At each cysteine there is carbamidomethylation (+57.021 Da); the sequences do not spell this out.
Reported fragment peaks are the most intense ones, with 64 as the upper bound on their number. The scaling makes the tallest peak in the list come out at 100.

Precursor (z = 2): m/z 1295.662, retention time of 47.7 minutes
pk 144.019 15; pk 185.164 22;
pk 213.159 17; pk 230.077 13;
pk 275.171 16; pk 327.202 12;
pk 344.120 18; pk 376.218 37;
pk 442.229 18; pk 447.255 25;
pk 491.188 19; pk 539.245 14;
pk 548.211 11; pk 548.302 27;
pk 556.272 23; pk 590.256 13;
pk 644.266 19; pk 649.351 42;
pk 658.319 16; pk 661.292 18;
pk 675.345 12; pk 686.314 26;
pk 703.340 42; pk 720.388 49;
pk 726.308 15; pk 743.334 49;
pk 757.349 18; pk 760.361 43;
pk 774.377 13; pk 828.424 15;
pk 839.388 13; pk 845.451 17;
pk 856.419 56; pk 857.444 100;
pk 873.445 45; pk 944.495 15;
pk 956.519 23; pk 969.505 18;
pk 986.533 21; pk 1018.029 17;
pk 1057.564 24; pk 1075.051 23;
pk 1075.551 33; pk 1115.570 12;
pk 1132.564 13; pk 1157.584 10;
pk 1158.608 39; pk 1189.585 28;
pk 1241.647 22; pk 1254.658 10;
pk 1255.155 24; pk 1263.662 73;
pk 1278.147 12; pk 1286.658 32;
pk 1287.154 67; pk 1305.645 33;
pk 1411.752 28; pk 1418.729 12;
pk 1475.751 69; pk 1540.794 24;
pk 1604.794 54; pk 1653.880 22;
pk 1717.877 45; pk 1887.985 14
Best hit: VINDNFGIIEGLM(+15.99)TTVHATTATQK
Assignment confidence: 99%
Could also be: none found
Modified residues: oxidation on M13
Formula: C112H184N30O38S
Precursor neutral mass: 2589.309 Da
Residues whose order the peaks leave open: V1-I2, Q23-K24
Fragment matches: y2 at 275.17, y3 at 376.22, y4 at 447.26, y5 at 548.30, y6 at 649.35, y7 at 720.39, y8 at 857.44, y9 at 956.52, y10 at 1057.56, y11 at 1158.61, y12 at 1305.65, y13 at 1418.73, y14 at 1475.75, y15 at 1604.79, y16 at 1717.88, y18 at 1887.99, y18++ at 944.50, y19++ at 1018.03, y20++ at 1075.05, y21++ at 1132.56, y22++ at 1189.59, b2 at 213.16, b3 at 327.20, b4 at 442.23, b5 at 556.27, b6 at 703.34, b7 at 760.36, b8 at 873.45, b9 at 986.53, b10 at 1115.57, y12-CH4SO at 1241.65, y14-CH4SO at 1411.75, y15-CH4SO at 1540.79, y16-CH4SO at 1653.88, y22-CH4SO++ at 1157.58, b5-NH3 at 539.25, b6-NH3 at 686.31, b7-NH3 at 743.33, b8-NH3 at 856.42, b9-NH3 at 969.51, a2 at 185.16, a6 at 675.35, a8 at 845.45, precursor-CH4SO++ at 1263.66, precursor-H2O++ at 1286.66, precursor-NH3++ at 1287.15, int(ND) at 230.08, int(NDN) at 344.12, int(NDNF) at 491.19, y20++ iso1 at 1075.55

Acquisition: Enzyme: trypsin. The instrument was Orbitrap Exploris 480, and the fragmentation method was HCD.